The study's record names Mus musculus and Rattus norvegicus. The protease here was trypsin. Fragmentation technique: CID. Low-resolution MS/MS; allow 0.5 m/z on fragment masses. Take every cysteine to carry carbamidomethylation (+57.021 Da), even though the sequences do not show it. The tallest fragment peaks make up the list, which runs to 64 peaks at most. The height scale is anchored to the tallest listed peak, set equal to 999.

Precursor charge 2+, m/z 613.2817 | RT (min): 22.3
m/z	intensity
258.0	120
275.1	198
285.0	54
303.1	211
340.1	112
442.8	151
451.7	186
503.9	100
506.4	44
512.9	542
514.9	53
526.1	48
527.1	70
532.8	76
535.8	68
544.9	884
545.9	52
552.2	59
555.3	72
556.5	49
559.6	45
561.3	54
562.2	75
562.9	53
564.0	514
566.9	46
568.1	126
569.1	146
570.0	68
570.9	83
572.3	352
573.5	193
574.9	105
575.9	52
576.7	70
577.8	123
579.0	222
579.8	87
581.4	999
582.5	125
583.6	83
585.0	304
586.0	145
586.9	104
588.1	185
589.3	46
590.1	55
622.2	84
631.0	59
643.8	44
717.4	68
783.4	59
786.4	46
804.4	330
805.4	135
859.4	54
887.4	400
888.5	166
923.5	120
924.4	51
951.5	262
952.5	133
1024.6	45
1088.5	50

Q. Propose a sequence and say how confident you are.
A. HHM[Oxidation]SVWEQR (confidence 99%)

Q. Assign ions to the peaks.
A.
275.1 b2
285.0 y2-H2O
303.1 y2
544.9 y8++
590.1 b5-H2O
717.4 y5
786.4 y6-H2O
804.4 y6
805.4 y6 M+1
923.5 b7
924.4 b7 M+1
951.5 y7
952.5 y7 M+1
1088.5 y8

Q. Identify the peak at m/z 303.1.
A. Identity of m/z 303.1: y2 - the last 2 residues (QR), charge 1+.

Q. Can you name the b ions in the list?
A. b2 and b7.

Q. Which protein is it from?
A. Voltage-dependent R-type calcium channel subunit alpha-1E (Cacna1e, Q61290, Mus musculus), residues 774 to 782 (not unique: other genes encoding it, 1).